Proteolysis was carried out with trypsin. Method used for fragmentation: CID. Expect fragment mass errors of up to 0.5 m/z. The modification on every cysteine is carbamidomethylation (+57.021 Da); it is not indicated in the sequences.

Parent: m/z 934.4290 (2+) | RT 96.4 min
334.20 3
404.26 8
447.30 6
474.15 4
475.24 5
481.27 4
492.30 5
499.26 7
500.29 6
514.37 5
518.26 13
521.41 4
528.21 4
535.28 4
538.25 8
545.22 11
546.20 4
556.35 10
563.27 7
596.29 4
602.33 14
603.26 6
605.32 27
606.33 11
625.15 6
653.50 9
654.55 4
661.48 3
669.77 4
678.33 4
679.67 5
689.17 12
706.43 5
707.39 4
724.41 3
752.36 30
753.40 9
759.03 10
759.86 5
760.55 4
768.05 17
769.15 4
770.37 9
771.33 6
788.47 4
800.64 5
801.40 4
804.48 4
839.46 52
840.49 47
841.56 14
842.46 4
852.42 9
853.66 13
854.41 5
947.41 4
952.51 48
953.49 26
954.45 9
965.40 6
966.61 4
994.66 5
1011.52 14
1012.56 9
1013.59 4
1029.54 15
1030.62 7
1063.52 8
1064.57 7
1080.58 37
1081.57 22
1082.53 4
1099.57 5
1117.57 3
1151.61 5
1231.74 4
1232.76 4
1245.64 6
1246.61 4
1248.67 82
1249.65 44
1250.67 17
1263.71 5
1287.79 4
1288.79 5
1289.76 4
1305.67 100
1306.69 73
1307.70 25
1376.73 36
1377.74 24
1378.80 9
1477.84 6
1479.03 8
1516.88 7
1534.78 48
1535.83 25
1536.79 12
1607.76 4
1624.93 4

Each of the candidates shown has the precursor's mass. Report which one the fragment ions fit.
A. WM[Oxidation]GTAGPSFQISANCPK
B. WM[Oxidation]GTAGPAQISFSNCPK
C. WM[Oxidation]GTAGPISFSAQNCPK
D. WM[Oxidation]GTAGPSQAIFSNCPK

It's B: WM[Oxidation]GTAGPAQISFSNCPK.

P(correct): 99%
Identified fragments: {"334.20": "b2", "404.26": "y3", "474.15": "b4-H2O", "492.30": "b4", "518.26": "y4", "535.28": "a5", "545.22": "b5-H2O", "563.27": "b5", "602.33": "b6-H2O", "605.32": "y5", "606.33": "y5 iso1", "653.50": "y12²⁺", "689.17": "y13²⁺", "752.36": "y6", "753.40": "y6 iso1", "759.03": "y15-H2O²⁺", "768.05": "y15²⁺", "770.37": "b8-H2O", "771.33": "b8-H2O iso1", "788.47": "b8", "839.46": "y7", "952.51": "y8", "953.49": "y8 iso1", "1011.52": "b10-H2O", "1012.56": "b10-H2O iso1", "1029.54": "b10", "1030.62": "b10 iso1", "1063.52": "y9-NH3", "1080.58": "y9", "1081.57": "y9 iso1", "1099.57": "b11-NH3", "1151.61": "y10", "1245.64": "b12-H2O", "1248.67": "y11", "1249.65": "y11 iso1", "1263.71": "b12", "1305.67": "y12", "1306.69": "y12 iso1", "1376.73": "y13", "1377.74": "y13 iso1", "1477.84": "y14", "1534.78": "y15", "1535.83": "y15 iso1", "1607.76": "b15-NH3"}